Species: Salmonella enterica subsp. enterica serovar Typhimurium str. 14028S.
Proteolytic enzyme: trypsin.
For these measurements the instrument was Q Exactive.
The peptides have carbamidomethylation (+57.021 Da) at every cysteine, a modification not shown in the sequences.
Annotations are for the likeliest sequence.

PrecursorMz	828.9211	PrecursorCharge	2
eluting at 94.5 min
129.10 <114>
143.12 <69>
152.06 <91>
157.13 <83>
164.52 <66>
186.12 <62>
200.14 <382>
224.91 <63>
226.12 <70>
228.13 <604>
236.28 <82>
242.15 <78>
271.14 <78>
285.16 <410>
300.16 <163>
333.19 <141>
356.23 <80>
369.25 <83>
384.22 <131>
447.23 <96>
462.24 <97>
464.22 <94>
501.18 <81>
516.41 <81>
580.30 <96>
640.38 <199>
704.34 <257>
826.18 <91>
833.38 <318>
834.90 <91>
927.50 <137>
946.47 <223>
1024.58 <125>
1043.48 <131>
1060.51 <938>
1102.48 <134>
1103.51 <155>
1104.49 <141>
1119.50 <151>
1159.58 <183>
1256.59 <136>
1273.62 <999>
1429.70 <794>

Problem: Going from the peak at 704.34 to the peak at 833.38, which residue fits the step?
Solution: Difference 129.04, in line with glutamate (E) (residue mass 129.04).

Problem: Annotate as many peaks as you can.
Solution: 1273.62 y10 | 1060.51 y8 | 1429.70 y12 | 228.13 b2 | 285.16 b3 | 200.14 a2 | 833.38 y6 | 704.34 y5 | 946.47 y7 | 1159.58 y9 | 333.19 y2 | 1256.59 y10-NH3 | 1043.48 y8-NH3 | 384.22 b4 | 129.10 y1-H2O | 462.24 y3 | 580.30 b6-NH3 | 356.23 a4 | 271.14 internal GVN

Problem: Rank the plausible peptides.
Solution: NLGVNVNLENQEWK (prob. 0.99)